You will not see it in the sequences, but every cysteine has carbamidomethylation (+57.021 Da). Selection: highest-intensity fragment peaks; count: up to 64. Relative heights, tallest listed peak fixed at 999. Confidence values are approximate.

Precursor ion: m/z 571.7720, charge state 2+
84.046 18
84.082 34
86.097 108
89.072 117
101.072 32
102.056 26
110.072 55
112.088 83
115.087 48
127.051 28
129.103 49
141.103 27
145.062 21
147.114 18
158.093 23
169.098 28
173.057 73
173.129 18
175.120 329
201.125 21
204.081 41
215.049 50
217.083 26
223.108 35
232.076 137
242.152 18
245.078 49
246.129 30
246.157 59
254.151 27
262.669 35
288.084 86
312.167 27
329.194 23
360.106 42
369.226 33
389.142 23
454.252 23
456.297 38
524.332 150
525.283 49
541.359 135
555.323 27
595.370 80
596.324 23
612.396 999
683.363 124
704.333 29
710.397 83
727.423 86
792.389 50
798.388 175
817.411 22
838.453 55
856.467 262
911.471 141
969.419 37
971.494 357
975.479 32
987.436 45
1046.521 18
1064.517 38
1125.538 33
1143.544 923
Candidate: ACLDSAAAHAR (confidence 0.99)
Modifications: only the fixed ones | Chemical formula: C45H75N17O16S | Monoisotopic mass: 1141.5298 Da | Matched intensity: 22% | Cleavages seen: 7 of 10 | Protein match: Glutaryl-CoA dehydrogenase (acd, A0ABY3Z0D7) | Organism: Streptomyces rimosus | Residues the ladder does not order: A1-C2, A8-H9
Fragment assignments: 86.097 (immonium L/I) | 110.072 (immonium H) | 112.088 (immonium R-NH3) | 158.093 (y_1-NH3) | 175.120 (y_1) | 204.081 (a_2) | 232.076 (b_2) | 246.157 (y_2) | 454.252 (y_4) | 596.324 (y_6) | 683.363 (y_7) | 798.388 (y_8) | 911.471 (y_9)

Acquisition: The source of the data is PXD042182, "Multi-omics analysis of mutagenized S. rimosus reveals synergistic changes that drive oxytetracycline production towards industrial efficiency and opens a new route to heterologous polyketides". The sample was sourced from Streptomyces rimosus subsp. rimosus. Conditions of this sample: material: cells. Protease: trypsin. Instrument used: Q Exactive HF. The peak lists were processed by MaxQuant, which moves fragments of known charge to their 1+ m/z.